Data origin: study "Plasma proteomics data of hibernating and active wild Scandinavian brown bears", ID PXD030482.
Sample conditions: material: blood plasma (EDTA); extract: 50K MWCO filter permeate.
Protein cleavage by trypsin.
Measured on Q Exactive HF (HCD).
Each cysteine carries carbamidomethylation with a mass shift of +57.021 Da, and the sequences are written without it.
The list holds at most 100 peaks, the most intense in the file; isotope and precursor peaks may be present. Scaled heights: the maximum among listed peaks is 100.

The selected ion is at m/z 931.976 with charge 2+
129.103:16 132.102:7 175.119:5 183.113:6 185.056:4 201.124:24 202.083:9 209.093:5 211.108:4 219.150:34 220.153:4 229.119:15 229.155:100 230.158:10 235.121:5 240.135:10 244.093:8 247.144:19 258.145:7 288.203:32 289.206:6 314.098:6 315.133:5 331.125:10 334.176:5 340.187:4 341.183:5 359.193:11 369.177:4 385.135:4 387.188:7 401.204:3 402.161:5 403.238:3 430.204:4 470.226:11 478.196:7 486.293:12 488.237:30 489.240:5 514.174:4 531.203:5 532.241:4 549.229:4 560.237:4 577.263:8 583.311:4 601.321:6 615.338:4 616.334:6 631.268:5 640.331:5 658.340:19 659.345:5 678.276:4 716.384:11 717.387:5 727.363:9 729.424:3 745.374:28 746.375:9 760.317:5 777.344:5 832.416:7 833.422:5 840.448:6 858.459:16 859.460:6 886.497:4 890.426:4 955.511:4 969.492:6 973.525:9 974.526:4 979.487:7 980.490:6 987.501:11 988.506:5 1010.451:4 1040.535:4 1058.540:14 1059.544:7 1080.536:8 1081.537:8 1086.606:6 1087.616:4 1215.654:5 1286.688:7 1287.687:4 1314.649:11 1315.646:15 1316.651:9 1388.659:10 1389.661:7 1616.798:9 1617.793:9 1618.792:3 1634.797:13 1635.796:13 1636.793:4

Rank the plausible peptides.
VFSNEAELSGITEKEPL
Confidence: high, 99%

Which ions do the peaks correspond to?
229.155 y2+
219.150 a2+
488.237 int. TEKE
247.144 b2+
1635.796 b15+ 13C
1634.797 b15+
486.293 y4+
359.193 int. TEK
716.384 y6+
331.125 int. SNE
230.158 y2+ 13C
240.135 int. LSG-H2O
1616.798 y15+
1617.793 y15+ 13C
973.525 y9+
577.263 b5+
132.102 y1+
258.145 int. LSG
1286.688 y12+
387.188 int. EKE
478.196 int. FSNE
1086.606 y10+
777.344 b7+
489.240 int. TEKE 13C
334.176 b3+
631.268 b6-NH3+
402.161 int. SNEA
717.387 y6+ 13C
1215.654 y11+
315.133 int. NEA
341.183 int. TEK-H2O
760.317 b7-NH3+
560.237 b5-NH3+
1287.687 y12+ 13C
886.497 y8+
615.338 y5+
1636.793 b15+ 13C2
974.526 y9+ 13C
220.153 a2+ 13C
890.426 b8+
340.187 y3-H2O+
369.177 int. EKE-H2O
1087.616 y10+ 13C
955.511 y9-H2O+
430.204 b4-H2O+
401.204 int. AELS
1618.792 y15+ 13C2

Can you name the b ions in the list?
b2, b3, b5, b7, b8 and b15.

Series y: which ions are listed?
y1, y2, y4, y5, y6, y8, y9, y10, y11, y12 and y15.